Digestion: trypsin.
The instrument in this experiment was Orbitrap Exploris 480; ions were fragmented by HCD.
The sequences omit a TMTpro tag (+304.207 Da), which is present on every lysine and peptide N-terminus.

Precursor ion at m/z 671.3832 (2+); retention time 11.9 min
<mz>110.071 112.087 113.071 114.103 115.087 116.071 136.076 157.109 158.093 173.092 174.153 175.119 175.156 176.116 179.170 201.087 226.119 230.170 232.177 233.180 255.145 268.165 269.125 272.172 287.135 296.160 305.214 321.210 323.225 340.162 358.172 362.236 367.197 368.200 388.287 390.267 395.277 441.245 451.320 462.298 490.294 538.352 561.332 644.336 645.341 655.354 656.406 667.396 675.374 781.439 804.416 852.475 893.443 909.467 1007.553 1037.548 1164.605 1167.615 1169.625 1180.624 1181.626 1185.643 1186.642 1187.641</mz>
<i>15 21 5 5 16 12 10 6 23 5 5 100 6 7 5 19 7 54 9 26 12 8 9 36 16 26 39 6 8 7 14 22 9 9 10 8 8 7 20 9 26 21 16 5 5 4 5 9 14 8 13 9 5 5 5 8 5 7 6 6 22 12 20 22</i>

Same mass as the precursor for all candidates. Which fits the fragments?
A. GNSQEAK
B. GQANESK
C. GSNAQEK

B fits best. Totals of matched b and y ions: 2 for A, 10 for B and 2 for C.

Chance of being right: 99%
Fragment annotation: 305.214 intact tag; 362.236 b1; 451.320 y1; 462.298 a2; 490.294 b2; 538.352 y2; 561.332 b3; 667.396 y3; 675.374 b4; 781.439 y4; 804.416 b5; 852.475 y5